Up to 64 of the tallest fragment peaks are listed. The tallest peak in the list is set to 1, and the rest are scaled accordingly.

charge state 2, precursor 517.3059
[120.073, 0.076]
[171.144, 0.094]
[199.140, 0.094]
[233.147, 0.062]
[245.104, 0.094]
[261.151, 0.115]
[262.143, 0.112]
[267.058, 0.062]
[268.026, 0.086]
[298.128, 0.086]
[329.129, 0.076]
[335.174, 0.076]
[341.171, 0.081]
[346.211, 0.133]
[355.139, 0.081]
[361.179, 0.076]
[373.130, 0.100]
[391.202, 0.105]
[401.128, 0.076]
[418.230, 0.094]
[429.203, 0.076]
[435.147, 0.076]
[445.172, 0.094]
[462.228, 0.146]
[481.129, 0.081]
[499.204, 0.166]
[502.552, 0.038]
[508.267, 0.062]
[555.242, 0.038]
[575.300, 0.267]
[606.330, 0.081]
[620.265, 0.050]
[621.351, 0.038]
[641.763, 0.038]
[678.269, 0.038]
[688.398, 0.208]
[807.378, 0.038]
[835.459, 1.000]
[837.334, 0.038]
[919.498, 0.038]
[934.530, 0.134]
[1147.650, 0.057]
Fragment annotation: {"y2": 262.143, "y4": 462.228, "y5": 575.300, "y6": 688.398, "y7": 835.459, "y7++": 418.230, "y8": 934.530, "b2": 199.140, "b3": 346.211}
Putative peptide: VVFLLAEDK - 99%
Mods: none; Share of listed intensity explained: 48%; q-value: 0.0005; Precursor neutral mass: 1032.597 Da; Order not shown by the fragments: A6-E7, D8-K9

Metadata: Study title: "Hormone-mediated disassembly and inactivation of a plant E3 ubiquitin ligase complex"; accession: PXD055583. The analysed material came from Arabidopsis thaliana. The study asks how the hormone abscisic acid (ABA) stabilizes its receptor PYL8 by affecting the assembly of CRL4-CDDD E3 ubiquitin ligase complexes and their association with the COP9 signalosome (CSN) in Arabidopsis. Proteomic analysis was used to identify proteins associated with these complexes. Proteolysis was carried out with trypsin. Analysis was carried out on TripleTOF 5600.